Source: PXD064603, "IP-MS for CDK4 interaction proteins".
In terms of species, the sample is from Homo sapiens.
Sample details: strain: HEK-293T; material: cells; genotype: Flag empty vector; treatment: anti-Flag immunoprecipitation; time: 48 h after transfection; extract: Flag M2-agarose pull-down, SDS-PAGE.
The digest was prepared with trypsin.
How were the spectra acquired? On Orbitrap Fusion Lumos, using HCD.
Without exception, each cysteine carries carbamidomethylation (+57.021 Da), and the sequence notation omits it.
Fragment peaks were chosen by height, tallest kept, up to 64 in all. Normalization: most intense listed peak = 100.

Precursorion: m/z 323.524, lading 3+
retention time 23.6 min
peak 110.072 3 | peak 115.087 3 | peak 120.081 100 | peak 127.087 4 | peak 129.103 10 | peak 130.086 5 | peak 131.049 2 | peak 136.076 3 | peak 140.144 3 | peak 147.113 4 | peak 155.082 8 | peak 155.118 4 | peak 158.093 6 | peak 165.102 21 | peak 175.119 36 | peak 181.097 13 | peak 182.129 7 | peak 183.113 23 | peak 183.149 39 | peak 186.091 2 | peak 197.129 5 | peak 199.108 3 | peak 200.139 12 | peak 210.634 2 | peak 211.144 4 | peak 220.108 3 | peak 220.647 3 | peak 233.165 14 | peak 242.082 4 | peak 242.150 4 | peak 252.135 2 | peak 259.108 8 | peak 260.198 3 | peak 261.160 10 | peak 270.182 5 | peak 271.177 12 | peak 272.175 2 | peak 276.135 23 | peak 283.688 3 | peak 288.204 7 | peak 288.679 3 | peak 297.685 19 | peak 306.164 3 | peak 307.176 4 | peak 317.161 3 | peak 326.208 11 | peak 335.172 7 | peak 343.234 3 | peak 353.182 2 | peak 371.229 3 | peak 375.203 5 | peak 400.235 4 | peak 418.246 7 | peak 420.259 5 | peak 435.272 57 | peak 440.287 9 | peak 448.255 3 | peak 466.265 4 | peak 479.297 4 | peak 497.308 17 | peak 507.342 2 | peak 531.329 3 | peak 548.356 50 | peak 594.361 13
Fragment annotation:
m/z 175.12: y1
m/z 375.20: y3
m/z 353.18: b3
m/z 594.36: b5
m/z 297.69: b5 2+
m/z 158.09: y1-NH3
m/z 420.26: y7-H2O 2+
m/z 335.17: b3-H2O
m/z 288.68: b5-H2O 2+
m/z 197.13: a2
Peptide: (pyro)-QIQKLEAR
Est. probability: 0.15
Lower-ranked matches: (pyro)-QLQKLEAR - 0.15
Neutral mass: 967.550 Da